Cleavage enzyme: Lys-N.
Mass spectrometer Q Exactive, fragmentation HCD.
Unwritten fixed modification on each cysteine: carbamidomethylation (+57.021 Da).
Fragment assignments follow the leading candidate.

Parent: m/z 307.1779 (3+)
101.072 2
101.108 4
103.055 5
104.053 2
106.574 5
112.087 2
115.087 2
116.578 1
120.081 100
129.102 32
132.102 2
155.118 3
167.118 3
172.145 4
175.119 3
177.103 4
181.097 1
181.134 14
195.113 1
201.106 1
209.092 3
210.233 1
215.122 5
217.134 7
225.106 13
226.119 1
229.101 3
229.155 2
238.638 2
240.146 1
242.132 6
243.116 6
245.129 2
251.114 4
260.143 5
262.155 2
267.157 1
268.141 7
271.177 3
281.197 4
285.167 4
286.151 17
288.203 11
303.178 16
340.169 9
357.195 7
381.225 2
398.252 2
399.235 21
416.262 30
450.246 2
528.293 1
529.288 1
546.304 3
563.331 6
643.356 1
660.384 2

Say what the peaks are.
101.072 = immonium Q; 101.108 = a1; 104.053 = immonium M; 112.087 = immonium R-NH3; 120.081 = immonium F; 132.102 = y1; 201.106 = internal MP-CO; 217.134 = internal PF-CO; 229.101 = internal MP; 242.132 = b2-H2O; 243.116 = b2-NH3; 245.129 = internal PF; 260.143 = b2; 271.177 = y2-NH3; 285.167 = internal QR; 288.203 = y2; 340.169 = b3-NH3; 357.195 = b3; 398.252 = y3-H2O; 399.235 = y3-NH3; 416.262 = y3; 529.288 = internal PFQR; 546.304 = y4-NH3; 563.331 = y4; 643.356 = y5-NH3; 660.384 = y5

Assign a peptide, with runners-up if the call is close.
KMPFQRL - 0.99

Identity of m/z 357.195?
Assignment for m/z 357.195: b3, i.e. the first 3 residues (KMP), charge 1+.

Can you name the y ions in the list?
y1, y2, y3, y4 and y5.

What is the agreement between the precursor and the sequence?
Using the theoretical m/z of 307.1776, one obtains an error of +1.0 ppm.

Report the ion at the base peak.
The signal at m/z 120.081 is annotated immonium F: the immonium ion of phenylalanine.